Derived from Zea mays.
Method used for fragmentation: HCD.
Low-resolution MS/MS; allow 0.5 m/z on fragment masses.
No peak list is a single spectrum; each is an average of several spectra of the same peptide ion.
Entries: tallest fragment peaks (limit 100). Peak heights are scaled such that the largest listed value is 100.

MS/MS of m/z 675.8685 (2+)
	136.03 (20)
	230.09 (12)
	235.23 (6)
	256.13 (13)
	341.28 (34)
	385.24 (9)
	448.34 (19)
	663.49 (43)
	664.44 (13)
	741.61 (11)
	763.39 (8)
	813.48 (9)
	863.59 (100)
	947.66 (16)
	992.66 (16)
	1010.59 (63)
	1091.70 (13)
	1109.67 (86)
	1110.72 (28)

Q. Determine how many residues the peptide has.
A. It contains 13 residues.

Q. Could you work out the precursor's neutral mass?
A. By the relation M = (m/z − 1.00728) × 2, M is 1349.722 Da.

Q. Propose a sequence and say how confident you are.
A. IQVM(ox)VTTGGTSLK
Estimated confidence: almost certain, 99%

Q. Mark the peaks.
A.
y4	448.34
y7	663.49
y9	863.59
y10	1010.59
y11	1109.67
b3	341.28
y10-H2O	992.66
b11 or y11-H2O	1091.70
y7 isotope	664.44
y11 isotope	1110.72

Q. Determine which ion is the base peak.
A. m/z 863.59, ion y9, the last 9 residues (VTTGGTSLK), charge 1+.

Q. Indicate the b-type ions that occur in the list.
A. b3.